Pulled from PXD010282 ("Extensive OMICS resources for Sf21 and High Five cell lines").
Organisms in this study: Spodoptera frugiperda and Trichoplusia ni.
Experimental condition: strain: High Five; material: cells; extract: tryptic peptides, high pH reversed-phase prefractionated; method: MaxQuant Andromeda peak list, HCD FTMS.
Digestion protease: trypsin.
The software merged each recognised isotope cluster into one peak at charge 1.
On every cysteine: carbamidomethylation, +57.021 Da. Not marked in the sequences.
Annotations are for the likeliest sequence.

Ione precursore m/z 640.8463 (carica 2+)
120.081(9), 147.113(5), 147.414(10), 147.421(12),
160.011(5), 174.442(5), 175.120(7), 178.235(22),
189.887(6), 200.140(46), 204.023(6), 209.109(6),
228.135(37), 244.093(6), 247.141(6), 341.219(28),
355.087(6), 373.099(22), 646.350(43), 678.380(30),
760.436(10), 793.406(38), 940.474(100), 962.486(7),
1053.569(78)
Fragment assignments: 175.120 [y1]; 678.380 [y6]; 793.406 [y7]; 940.474 [y8]; 228.135 [b2]; 341.219 [b3]; 200.140 [a2]; 120.081 [immonium F]
ID: NLLFDSITTTR
Match probability: 0.99
Mods: none
Theoretical neutral mass: 1279.6772 Da
Precursor error: +0.6 ppm
Intensity explained: 54%
Backbone bonds with an ion: 5 of 10
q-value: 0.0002
Taxon: Spodoptera frugiperda
Neutral mass: 1279.678 Da
Residues whose order the peaks leave open: N1-L2, S6-T10